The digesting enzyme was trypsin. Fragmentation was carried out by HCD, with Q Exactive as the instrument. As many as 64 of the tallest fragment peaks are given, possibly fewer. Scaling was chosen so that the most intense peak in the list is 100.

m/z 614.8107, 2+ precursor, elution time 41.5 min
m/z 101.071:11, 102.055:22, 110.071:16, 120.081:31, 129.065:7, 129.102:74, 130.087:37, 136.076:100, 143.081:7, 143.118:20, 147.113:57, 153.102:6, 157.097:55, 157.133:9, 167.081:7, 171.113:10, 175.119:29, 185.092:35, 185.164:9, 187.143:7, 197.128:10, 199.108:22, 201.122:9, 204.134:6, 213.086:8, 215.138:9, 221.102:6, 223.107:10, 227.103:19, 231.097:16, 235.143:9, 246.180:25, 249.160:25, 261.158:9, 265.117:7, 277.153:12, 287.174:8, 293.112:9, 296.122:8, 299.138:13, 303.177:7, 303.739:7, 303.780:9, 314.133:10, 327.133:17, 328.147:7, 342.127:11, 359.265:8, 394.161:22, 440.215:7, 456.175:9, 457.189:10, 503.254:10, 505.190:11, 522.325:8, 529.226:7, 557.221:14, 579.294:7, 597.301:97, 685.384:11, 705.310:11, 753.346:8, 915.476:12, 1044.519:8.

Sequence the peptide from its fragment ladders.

The neutral mass is 1227.607 Da for the 2+ precursor at m/z 614.8107.

y ions: C-terminus first, starting mass water plus a proton (19.018):
y1 147.113: +128.095 = K
y2 246.180: +99.067 = V
y3 359.265: +113.085 = L/I
y4 522.325: +163.060 = Y
y5 685.384: +163.059 = Y
y7 915.476: +230.092 = maybe E + T, or M + V; order not shown
y8 1044.519: +129.043 = E
Remainder from the last y ion to MH+: 184.10 = maybe P + S; order not shown

b ladder (N-terminus first), start = proton (1.007):
b2 185.092: +184.085 = maybe P + S; order not shown
b3 314.133: +129.041 = E

Partial sequence: <184.085>E<230.092>YYLVK. Leu and Ile weigh the same, so both are written L.

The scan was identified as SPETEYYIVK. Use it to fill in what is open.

Gap 184.085 -> SP (184.085)
Gap 230.092 -> TE (230.090)
Total: 1227.602 Da calculated, 1227.607 Da from the precursor.

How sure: almost certain
Peak assignments: 147.11 y1 +K | 246.18 y2 +V | 359.27 y3 +I | 522.33 y4 +Y | 685.38 y5 +Y | 915.48 y7 +TE | 1044.52 y8 +E | 185.09 b2 +SP | 314.13 b3 +E | 129.10 y1-H2O | 130.09 y1-NH3 | 167.08 b2-H2O | 296.12 b3-H2O | 157.10 a2 | 328.15 internal PET | 394.16 internal TEY | 440.22 internal YYI | 456.18 internal EYY | 457.19 internal PETE | 557.22 internal TEYY | 102.06 E immonium | 136.08 Y immonium